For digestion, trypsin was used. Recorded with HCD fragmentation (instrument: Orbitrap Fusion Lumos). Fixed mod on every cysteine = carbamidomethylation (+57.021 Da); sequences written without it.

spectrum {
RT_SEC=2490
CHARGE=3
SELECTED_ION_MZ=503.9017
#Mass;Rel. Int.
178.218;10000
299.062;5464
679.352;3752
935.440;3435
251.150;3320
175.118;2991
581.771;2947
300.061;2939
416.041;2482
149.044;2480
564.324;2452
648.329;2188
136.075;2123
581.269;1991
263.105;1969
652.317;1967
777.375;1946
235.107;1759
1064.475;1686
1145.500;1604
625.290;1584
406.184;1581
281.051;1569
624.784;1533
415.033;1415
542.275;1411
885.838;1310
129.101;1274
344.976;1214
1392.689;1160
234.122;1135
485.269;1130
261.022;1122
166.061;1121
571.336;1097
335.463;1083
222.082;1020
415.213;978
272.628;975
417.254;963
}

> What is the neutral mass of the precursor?
First m/z − 1.00728, then × 3: 1508.683 Da.

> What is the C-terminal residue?
Arginine (R).

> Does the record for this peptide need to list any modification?
Reportable modification: yes; a diglycine remnant of ubiquitin on K9.

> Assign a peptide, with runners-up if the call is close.
LHYQCEDFK[+114.0429]R
Match probability: 99%
Alternative assignments: none

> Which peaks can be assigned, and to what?
ion	m/z
Y immonium	136.075
y1+	175.118
b2+	251.150
y2+	417.254
b4+	542.275
y3+	564.324
y4+	679.352

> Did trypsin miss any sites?
There are none.

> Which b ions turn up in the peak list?
b2 and b4.